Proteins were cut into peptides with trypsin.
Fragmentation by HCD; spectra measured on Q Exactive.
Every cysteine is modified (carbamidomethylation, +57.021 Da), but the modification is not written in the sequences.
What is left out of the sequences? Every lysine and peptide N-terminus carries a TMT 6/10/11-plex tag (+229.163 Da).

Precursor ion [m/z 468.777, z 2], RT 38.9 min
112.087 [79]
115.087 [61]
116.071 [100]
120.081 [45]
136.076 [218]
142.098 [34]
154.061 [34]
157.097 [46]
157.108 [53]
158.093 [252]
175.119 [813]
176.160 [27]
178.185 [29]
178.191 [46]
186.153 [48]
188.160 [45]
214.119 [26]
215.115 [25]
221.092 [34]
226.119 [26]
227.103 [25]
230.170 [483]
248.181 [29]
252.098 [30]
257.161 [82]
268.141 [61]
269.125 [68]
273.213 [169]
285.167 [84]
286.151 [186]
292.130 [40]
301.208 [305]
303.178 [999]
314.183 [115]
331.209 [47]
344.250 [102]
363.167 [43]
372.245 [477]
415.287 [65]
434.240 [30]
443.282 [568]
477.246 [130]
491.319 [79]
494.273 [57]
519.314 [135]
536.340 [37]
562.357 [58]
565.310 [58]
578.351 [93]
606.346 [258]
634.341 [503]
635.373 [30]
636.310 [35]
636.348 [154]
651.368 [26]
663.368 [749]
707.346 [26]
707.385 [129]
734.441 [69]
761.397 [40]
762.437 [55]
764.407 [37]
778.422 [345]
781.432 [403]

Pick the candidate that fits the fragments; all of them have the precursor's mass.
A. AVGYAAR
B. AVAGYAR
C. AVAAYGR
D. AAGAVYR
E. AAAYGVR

E. Series b and y, matched ions: 4 for A, 4 for B, 4 for C, 6 for D and 11 for E.

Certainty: 0.99
Interpreted peaks:
175.12	y1
663.37	b5
443.28	b3
230.17	tag ion
372.25	b2
301.21	b1
606.35	b4
158.09	y1-NH3
136.08	immonium Y
273.21	a1
636.35	y6
477.25	y4-NH3
314.18	y3-NH3
344.25	a2
578.35	a4
257.16	y2-NH3
112.09	immonium R-NH3
734.44	a6
415.29	a3
565.31	y5
494.27	y4
762.44	b6
157.11	y1-H2O
331.21	y3
157.10	GV internal
363.17	AAYG internal
292.13	AYG internal
221.09	YG internal
635.37	a5